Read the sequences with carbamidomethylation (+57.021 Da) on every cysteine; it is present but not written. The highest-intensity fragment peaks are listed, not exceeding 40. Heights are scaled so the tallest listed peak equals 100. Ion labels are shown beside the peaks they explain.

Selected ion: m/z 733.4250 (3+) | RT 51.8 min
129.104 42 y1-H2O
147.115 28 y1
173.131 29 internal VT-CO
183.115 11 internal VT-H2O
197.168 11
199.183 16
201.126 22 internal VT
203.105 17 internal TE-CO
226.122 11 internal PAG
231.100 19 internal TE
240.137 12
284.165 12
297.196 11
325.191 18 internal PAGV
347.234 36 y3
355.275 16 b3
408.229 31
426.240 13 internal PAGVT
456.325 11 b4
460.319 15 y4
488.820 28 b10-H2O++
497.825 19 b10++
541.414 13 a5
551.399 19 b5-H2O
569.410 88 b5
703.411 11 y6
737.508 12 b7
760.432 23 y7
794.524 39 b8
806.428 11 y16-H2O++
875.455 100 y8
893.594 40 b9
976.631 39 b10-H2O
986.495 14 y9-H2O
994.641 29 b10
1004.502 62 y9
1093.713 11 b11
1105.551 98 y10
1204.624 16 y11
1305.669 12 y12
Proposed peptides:
1) KIITIPAGVTVTEN(deam)GNEITVK (0.99)
Elemental formula: C97H168N24O33 | Precursor mass error: +14.8 ppm | Bonds covered: 15 of 20 | Protein: Large ribosomal subunit protein uL6 (rplF, A0AAW9K4H2) | Protein's organism: Carnobacterium maltaromaticum | Precursor neutral mass: 2197.253 Da

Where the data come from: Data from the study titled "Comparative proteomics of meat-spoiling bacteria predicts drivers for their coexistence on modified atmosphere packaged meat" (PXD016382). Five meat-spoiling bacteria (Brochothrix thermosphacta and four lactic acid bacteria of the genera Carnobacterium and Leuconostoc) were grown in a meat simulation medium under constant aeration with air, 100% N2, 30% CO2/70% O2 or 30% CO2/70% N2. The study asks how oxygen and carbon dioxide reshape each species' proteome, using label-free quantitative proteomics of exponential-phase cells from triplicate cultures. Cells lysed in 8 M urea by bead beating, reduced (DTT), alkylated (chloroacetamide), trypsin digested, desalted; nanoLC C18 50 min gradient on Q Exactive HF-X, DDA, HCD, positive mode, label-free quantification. The sample: material: bacterial cells; medium: meat simulation medium; time: exponential growth phase. The proteins had been digested by trypsin. Fragment spectra were generated by HCD and measured on Q Exactive HF-X.